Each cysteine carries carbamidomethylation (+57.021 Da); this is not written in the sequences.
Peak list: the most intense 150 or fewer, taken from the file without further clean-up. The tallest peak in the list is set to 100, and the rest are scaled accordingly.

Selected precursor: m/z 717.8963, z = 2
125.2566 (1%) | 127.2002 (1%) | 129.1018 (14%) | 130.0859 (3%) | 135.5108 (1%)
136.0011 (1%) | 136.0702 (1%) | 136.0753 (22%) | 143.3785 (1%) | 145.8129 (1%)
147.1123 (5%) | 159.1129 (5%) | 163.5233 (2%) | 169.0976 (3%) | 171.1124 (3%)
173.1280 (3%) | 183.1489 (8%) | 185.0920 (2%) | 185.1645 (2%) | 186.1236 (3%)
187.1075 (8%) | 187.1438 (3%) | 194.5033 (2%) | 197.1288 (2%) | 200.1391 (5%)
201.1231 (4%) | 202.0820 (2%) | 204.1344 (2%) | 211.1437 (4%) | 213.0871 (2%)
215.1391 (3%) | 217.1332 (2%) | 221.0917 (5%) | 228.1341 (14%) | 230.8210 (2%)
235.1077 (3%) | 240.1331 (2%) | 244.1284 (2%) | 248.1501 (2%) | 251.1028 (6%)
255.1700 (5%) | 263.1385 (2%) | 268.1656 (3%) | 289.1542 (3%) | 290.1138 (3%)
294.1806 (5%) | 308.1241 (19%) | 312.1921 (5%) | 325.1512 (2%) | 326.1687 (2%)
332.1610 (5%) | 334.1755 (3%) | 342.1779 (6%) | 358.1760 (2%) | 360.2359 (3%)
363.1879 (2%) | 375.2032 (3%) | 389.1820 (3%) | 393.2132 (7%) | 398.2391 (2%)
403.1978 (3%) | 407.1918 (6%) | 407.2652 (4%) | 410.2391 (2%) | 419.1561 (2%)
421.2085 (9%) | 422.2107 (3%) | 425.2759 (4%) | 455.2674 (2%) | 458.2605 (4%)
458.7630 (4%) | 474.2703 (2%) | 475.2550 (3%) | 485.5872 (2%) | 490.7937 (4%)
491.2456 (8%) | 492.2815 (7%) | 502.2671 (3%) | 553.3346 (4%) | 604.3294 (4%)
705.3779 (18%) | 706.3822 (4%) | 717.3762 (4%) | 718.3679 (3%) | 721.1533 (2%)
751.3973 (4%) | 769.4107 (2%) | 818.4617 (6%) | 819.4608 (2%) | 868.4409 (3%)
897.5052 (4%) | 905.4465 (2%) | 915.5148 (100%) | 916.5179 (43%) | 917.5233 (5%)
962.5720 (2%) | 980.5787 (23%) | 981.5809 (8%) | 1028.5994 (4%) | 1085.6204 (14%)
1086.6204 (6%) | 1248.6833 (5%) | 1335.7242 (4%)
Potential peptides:
1. VSYGLPITIQSEK, probability 0.99
Modified residues: none
Error: +1.0 ppm
Matched intensity: 69%
Backbone bonds with an ion: 11 of 12
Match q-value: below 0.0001
Protein: Peptidase family M56, BlaR1 (Fjoh_1363, A5FK81)
Location: 367-379
Observed mass: 1433.778 Da
Residues the ladder does not order: S11-E12
Fragment annotation:
  129.1018 y1-H2O
  130.0859 y1-NH3
  136.0753 immonium Y
  147.1123 y1
  159.1129 a2
  169.0976 b2-H2O
  171.1124 internal GL
  183.1489 internal LP-CO
  187.1075 b2
  187.1438 internal IT-CO
  197.1288 internal IT-H2O
  211.1437 internal LP
  215.1391 internal IT
  221.0917 internal YG
  251.1028 internal SY
  268.1656 internal GLP
  290.1138 internal SYG-H2O
  294.1806 internal PIT-H2O
  308.1241 internal SYG
  312.1921 internal PIT
  332.1610 b3-H2O
  334.1755 internal YGL
  363.1879 y3
  389.1820 b4-H2O
  407.1918 b4
  421.2085 internal SYGL
  422.2107 internal SYGL iso1
  425.2759 internal LPIT
  458.2605 y8 2+
  458.7630 y8 2+ iso1
  491.2456 y4
  502.2671 b5-H2O
  553.3346 internal PITIQ
  604.3294 y5
  705.3779 y6
  706.3822 y6 iso1
  818.4617 y7
  819.4608 y7 iso1
  897.5052 y8-H2O
  915.5148 y8
  916.5179 y8 iso1
  917.5233 y8 iso2
  1028.5994 y9
  1085.6204 y10
  1086.6204 y10 iso1
  1248.6833 y11
  1335.7242 y12

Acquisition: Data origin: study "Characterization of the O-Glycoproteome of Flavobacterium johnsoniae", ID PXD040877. Material from Flavobacterium johnsoniae UW101 was analysed. Conditions of this sample: strain: UW101; extract: SDS-PAGE gel bands, trypsin digest. The protease used was trypsin. Instrument used: Orbitrap Fusion Lumos.